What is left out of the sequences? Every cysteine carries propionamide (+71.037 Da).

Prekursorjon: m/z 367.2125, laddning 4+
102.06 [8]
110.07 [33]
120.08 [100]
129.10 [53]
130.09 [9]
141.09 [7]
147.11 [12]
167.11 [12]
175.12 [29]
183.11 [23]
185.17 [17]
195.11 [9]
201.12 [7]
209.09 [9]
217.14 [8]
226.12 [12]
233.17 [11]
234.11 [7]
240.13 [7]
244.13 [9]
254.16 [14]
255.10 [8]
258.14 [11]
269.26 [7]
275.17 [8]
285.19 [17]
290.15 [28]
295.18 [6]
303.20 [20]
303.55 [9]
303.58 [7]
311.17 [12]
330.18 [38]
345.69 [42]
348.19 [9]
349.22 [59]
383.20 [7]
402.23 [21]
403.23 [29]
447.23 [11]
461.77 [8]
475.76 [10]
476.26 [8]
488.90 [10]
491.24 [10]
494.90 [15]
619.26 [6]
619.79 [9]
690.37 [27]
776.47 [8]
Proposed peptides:
* RPEIGHIFLLDR - 99%
Mods: none | Elemental formula: C67H108N20O17 | Theoretical neutral mass: 1464.8201 Da | Error: +0.5 ppm | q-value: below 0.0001 | Protein: Vacuolar protein sorting-associated protein 33B (VPS33B, Q2HJ18) | Location: 222-233 | Neutral mass: 1464.821 Da | Residues whose order the peaks leave open: R1-P2, I4-H6
What each peak is: 175.12 y1, 290.15 y2, 403.23 y3, 776.47 y6, 254.16 b2, 383.20 b3, 690.37 b6, 345.69 b6^2, 402.23 b7^2, 475.76 b8^2, 240.13 b4-17^2, 102.06 E immonium, 110.07 H immonium, 120.08 F immonium

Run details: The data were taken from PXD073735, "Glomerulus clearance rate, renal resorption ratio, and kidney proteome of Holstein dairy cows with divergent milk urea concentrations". Sample from Bos taurus. Conditions of this sample: strain: German Holstein; material: kidney cortex and medulla; medium: total mixed ration, 15% crude protein. Enzyme used for proteolysis: trypsin. Acquired on Q Exactive HF.